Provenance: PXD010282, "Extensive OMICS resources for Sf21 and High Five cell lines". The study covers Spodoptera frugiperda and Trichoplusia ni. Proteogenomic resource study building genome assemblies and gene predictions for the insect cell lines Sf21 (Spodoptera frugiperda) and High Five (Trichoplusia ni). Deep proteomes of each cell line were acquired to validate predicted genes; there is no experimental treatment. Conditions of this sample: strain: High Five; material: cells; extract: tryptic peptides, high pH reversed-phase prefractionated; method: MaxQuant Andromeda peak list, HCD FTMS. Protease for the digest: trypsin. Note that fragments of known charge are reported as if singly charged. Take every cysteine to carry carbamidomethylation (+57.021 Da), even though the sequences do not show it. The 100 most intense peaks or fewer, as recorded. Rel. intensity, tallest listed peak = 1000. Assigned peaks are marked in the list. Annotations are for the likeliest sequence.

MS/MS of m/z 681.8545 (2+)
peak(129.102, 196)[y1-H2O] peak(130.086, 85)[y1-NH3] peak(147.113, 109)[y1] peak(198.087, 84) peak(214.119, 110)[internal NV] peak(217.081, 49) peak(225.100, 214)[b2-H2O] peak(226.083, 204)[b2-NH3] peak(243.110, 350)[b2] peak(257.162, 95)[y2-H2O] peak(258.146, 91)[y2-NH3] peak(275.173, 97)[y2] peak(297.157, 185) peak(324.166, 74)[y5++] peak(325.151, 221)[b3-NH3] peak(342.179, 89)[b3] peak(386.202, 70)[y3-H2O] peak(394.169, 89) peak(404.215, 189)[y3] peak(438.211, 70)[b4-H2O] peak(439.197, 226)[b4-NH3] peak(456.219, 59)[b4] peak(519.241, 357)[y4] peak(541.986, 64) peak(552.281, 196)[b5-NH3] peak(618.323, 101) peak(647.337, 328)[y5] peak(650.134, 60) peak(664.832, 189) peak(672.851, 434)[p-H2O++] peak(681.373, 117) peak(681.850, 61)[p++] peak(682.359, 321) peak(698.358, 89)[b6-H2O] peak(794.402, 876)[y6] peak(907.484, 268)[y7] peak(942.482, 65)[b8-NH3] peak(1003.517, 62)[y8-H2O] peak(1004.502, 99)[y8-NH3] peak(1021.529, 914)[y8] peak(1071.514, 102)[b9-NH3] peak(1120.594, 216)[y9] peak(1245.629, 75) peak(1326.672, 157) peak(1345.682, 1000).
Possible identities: {"QNVNIFKDEQK": "99%"}
Modifications: none | Formula: C59H95N17O20 | Calculated mass: 1361.6939 Da | Share of listed intensity explained: 73% | Residues the ladder does not order: Q1-N2